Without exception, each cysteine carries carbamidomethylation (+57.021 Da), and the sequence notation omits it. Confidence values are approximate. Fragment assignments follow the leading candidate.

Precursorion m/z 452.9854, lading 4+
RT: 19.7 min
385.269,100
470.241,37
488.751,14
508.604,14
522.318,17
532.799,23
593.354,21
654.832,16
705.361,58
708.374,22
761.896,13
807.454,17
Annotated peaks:
522.318: y4
532.799: y9++
593.354: y5
654.832: y11++
705.361: y12++
708.374: y6
761.896: y13++
807.454: y7
Plausible peptides:
  NATLTN[+0.9840]EKEVDAHPIR, 0.80
  NATLTN[+0.9840]EKEVDAHPLR, 0.15
I/L variants: identical fragment masses.
Measured neutral mass: 1807.912 Da

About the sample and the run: Sample organism: Arabidopsis thaliana. In vivo substrate trapping of the chloroplast chaperone CLPC1 in Arabidopsis thaliana. Rosette leaf extracts from plants expressing STREPII-tagged CLPC1 wild type or a Walker B trap mutant were affinity purified and analysed by gel-slice LC-MS/MS to find enriched interactors. Recorded for this sample: material: rosette leaf, StrepTactin affinity eluate. Digestion: trypsin. The mass spectrometer was Q Exactive.